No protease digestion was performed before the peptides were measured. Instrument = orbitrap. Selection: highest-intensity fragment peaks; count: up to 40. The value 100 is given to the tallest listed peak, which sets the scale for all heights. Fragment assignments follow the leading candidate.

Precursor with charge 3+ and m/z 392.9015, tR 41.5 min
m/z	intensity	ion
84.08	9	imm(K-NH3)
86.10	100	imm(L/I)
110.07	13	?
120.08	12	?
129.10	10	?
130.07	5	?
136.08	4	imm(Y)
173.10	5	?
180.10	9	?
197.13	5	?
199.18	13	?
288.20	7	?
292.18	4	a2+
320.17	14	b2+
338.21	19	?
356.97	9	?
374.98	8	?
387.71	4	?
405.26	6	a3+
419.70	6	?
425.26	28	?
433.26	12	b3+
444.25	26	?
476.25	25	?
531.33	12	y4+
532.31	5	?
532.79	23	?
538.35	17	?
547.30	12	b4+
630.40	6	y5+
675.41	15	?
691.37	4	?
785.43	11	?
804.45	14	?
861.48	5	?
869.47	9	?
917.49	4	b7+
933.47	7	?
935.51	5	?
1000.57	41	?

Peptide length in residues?
The peptide is 9 residues long.

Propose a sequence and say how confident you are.
RYLNVDRKL 99%
Probably co-isolated: LLM(+15.99)EHHRII (3+), giving 538.35 is y4+, 675.41 is y5+, 804.45 is y6+, 933.47 is b7+